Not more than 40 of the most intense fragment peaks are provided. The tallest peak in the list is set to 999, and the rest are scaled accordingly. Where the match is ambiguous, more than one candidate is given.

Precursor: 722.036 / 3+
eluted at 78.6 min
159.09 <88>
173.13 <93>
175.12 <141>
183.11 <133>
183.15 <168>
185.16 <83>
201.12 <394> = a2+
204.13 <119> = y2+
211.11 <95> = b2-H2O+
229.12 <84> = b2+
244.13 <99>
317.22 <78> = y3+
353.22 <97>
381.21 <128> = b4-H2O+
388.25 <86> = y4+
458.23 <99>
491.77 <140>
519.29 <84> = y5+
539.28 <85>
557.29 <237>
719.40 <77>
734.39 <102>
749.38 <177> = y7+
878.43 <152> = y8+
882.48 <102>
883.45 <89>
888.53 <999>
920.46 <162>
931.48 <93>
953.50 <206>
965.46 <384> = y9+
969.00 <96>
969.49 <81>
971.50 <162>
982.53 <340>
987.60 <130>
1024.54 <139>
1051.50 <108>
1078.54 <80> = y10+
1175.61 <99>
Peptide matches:
  EVGLLKDM[Oxidation]SPLSETEMALGK (99%)
Mods: oxidation on M8
Theoretical neutral mass: 2163.0803 Da
Share of listed intensity explained: 30%
Protein match: Microtubule-associated protein 4 (MAP4, P27816)
Protein positions: 499-518
Observed mass: 2163.086 Da

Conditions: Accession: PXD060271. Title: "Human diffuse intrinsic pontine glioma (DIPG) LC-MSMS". The material is from Homo sapiens. Experimental condition: material: cells; extract: anti-Flag immunoprecipitation. Enzyme used for proteolysis: trypsin. Fragmentation: HCD; instrument: Q Exactive HF.